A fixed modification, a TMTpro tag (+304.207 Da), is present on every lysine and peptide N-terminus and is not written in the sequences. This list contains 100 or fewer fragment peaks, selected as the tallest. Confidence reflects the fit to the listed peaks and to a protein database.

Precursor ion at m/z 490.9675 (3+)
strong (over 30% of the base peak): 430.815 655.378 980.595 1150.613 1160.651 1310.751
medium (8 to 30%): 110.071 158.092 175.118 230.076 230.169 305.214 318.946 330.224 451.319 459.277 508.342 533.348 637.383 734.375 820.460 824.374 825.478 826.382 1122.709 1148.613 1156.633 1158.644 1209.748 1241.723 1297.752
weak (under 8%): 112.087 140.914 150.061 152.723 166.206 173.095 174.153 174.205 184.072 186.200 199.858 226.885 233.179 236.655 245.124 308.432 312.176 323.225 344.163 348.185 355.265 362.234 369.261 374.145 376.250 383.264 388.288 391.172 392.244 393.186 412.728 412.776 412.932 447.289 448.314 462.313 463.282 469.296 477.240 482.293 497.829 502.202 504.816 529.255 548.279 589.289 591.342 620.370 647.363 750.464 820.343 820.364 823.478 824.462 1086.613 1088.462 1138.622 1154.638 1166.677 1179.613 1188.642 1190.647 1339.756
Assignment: KSVAAGSSR
Certainty: 90%
Also possible: none in contention
Modified residues: only the fixed ones; Elemental formula: C50[13C]14H113N15[15N]4O19; Calculated mass: 1469.8811 Da; Precursor error: -0.3 ppm; Bond coverage: 8 of 8; Taxon: Mus musculus; Residues whose order the peaks leave open: none
What each peak is:
* 112.087 = imm. R-NH3
* 158.092 = y1-NH3
* 175.118 = y1
* 245.124 = y2-NH3
* 305.214 = tag ion
* 369.261 = b1++
* 412.776 = b2++
* 462.313 = b3++
* 477.240 = y5
* 497.829 = b4++
* 533.348 = b5++
* 548.279 = y6
* 734.375 = y8
* 1122.709 = b6
* 1209.748 = b7

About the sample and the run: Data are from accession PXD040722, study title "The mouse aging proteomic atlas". Taxon: Mus musculus. Recorded for this sample: strain: C57BL/6J; genotype: wild type; mixed in run: ages 6, 15, 24 and 30 months. The peptides result from digestion with trypsin. The mass spectrometer was Orbitrap Fusion Lumos.